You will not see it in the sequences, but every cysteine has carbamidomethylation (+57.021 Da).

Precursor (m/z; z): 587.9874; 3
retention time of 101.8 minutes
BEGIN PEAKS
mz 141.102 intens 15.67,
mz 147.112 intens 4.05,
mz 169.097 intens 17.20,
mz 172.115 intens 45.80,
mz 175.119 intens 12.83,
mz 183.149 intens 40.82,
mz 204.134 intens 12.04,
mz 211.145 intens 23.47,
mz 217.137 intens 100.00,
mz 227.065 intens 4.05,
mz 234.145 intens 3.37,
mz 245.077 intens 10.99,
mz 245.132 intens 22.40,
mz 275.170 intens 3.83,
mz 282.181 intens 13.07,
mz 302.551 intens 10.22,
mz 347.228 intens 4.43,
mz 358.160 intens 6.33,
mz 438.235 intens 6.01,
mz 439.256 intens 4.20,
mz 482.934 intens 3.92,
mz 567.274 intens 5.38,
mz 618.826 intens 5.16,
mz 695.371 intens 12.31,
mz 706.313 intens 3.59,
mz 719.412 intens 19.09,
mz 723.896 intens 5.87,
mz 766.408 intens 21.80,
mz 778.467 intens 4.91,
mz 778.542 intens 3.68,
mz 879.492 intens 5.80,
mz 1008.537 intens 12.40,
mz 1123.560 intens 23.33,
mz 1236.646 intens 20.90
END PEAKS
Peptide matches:
1) MIAPIIDELAKEYAGK | very strong
Monoisotopic mass: 1760.9383 Da
Intensity explained: 79%
Bond coverage: 13 of 15
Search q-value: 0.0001
Organism: Cajanus cajan
Neutral mass: 1760.940 Da
Order taken from the database: M1-I2, P4-I5
Peaks accounted for:
BEGIN PEAKS
mz 141.102 intens 15.67 = int(AP-CO),
mz 147.112 intens 4.05 = y1,
mz 169.097 intens 17.20 = int(AP),
mz 172.115 intens 45.80 = ?,
mz 175.119 intens 12.83 = ?,
mz 183.149 intens 40.82 = int(PI-CO),
mz 204.134 intens 12.04 = y2,
mz 211.145 intens 23.47 = int(PI),
mz 217.137 intens 100.00 = a2,
mz 227.065 intens 4.05 = int(DE-H2O),
mz 234.145 intens 3.37 = ?,
mz 245.077 intens 10.99 = int(DE),
mz 245.132 intens 22.40 = b2,
mz 275.170 intens 3.83 = y3,
mz 282.181 intens 13.07 = int(IAP),
mz 302.551 intens 10.22 = ?,
mz 347.228 intens 4.43 = ?,
mz 358.160 intens 6.33 = int(IDE),
mz 438.235 intens 6.01 = y4,
mz 439.256 intens 4.20 = int(PIID),
mz 482.934 intens 3.92 = y13^3,
mz 567.274 intens 5.38 = y5,
mz 618.826 intens 5.16 = y11^2,
mz 695.371 intens 12.31 = y6,
mz 706.313 intens 3.59 = ?,
mz 719.412 intens 19.09 = ?,
mz 723.896 intens 5.87 = y13^2,
mz 766.408 intens 21.80 = y7,
mz 778.467 intens 4.91 = ?,
mz 778.542 intens 3.68 = ?,
mz 879.492 intens 5.80 = y8,
mz 1008.537 intens 12.40 = y9,
mz 1123.560 intens 23.33 = y10,
mz 1236.646 intens 20.90 = y11
END PEAKS

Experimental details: Organism of origin: Cajanus cajan. The sample: material: leaf. Enzyme: trypsin. Instrument: Q Exactive HF.